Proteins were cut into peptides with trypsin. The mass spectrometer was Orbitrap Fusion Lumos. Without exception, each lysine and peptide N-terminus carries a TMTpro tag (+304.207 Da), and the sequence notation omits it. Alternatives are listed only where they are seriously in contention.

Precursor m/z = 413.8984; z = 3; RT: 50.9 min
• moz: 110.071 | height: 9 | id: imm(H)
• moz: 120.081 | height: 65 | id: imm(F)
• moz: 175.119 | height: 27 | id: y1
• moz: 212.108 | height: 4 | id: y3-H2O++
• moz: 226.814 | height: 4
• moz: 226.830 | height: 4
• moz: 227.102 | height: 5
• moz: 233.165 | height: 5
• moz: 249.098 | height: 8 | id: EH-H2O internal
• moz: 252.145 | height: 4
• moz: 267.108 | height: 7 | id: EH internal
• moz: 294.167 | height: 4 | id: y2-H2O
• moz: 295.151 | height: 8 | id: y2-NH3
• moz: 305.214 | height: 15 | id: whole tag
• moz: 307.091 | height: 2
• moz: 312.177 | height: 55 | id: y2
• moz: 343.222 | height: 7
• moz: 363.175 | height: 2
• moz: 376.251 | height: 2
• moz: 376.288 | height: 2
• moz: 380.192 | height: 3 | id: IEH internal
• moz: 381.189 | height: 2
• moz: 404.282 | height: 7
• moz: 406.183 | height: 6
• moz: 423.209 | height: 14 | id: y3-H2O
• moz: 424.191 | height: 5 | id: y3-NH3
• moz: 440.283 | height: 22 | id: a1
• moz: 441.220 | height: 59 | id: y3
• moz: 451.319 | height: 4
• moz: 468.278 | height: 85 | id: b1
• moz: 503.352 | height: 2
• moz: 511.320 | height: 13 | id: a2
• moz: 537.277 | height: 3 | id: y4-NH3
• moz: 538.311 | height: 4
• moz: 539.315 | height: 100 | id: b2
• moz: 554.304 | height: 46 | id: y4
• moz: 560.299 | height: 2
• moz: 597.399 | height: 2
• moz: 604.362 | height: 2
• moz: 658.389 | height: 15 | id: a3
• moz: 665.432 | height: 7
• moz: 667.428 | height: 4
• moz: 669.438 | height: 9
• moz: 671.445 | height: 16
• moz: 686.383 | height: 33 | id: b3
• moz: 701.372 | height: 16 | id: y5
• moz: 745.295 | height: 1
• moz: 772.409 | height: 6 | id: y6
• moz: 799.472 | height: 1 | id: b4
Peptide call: YAFIEHR
Certainty: very high, 99%
PTMs: only the fixed ones | Elemental formula: C52[13C]7H87N13[15N]2O14 | Calculated mass: 1238.6732 Da | Precursor mass error: +0.1 ppm | Explained intensity: 86% | Bond coverage: 6 of 6 | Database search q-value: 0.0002 | Neutral mass: 1238.673 Da